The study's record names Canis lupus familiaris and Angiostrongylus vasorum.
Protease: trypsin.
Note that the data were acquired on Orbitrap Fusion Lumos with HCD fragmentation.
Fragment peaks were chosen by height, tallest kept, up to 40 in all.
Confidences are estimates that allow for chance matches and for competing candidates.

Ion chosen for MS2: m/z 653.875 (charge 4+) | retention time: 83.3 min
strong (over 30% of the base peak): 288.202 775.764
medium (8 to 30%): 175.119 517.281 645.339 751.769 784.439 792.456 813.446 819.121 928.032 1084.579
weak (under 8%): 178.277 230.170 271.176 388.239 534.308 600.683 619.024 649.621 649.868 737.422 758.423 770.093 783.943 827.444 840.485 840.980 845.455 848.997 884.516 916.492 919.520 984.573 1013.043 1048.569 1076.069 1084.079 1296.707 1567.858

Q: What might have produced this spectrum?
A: [TMT6plex]-ASEQLSALGEK[TMT6plex]ARPALEDLR
Reliability: 99%

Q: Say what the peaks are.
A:
288.202  y2
775.764  b18³⁺
645.339  b4
517.281  b3
928.032  y15²⁺
175.119  y1
813.446  y7
792.456  y12²⁺
784.439  y12-NH3²⁺ iso1
600.683  b13³⁺
884.516  y14²⁺
916.492  b7
230.170  tag ion
758.423  b5
848.997  y13²⁺
919.520  y15-NH3²⁺
845.455  b6
783.943  y12-NH3²⁺
737.422  b17³⁺
840.980  y13-NH3²⁺ iso1
388.239  b2
649.621  precursor-NH3⁴⁺
827.444  b6-H2O
840.485  y13-NH3²⁺
271.176  y2-NH3
984.573  b15²⁺
619.024  y15³⁺
649.868  precursor-NH3⁴⁺ iso1

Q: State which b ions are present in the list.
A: b2, b3, b4, b5, b6, b7, b13, b15, b17 and b18.

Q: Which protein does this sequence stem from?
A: Apolipoprotein A-I (APOA1, P02648, Canis lupus), residues 219 to 238.

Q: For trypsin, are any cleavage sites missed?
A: After K11; 1 in total.